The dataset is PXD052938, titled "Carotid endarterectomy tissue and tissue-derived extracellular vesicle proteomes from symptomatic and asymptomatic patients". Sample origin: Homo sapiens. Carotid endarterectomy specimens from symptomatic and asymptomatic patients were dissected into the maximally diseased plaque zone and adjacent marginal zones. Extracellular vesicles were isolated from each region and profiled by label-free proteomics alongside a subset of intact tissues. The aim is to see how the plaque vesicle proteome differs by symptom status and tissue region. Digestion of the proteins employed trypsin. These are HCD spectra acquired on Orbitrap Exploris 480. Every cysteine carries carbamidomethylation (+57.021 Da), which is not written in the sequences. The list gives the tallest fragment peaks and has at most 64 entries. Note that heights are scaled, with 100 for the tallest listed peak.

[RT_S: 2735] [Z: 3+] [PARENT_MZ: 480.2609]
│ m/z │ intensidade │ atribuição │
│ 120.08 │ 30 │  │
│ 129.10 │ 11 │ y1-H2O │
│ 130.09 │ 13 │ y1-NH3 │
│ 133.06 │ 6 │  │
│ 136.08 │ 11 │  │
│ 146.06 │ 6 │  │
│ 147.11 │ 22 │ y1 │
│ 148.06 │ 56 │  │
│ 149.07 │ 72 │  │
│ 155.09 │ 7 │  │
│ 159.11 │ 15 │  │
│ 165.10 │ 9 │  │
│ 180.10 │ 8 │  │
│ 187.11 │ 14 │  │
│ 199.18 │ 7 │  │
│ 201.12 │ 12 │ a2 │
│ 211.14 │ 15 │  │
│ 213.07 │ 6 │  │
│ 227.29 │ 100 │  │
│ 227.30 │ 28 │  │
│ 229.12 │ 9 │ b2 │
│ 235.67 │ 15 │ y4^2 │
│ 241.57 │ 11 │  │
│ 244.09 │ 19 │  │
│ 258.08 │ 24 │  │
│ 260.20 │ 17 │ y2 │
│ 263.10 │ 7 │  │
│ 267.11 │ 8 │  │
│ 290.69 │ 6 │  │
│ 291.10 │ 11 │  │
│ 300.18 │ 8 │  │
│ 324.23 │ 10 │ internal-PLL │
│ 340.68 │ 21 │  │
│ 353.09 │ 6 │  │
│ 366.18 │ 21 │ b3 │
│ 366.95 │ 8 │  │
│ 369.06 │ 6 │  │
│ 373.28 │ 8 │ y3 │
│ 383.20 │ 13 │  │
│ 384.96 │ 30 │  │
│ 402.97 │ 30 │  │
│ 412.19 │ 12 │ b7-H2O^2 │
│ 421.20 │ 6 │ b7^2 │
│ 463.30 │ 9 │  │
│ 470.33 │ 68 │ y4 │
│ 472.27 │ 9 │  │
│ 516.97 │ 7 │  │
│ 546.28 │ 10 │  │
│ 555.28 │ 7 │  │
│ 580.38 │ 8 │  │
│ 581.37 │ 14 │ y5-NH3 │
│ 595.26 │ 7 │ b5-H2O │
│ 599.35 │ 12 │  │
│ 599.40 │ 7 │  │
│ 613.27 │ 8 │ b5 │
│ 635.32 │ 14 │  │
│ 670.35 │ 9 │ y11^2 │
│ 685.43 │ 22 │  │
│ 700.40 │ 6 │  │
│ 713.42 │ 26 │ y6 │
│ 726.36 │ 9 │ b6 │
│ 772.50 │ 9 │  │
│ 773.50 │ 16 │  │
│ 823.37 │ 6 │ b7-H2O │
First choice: VEHW[+3.9949]GLDQPLLK
Posterior probability: 90%
Close rivals: none
Modifications: oxidation to kynurenine on W4; Elemental formula: C66H103N17O19; Calculated monoisotopic mass: 1437.7616 Da; Precursor error: -0.5 ppm; Share of listed intensity explained: 29%; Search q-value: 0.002; Measured neutral mass: 1437.761 Da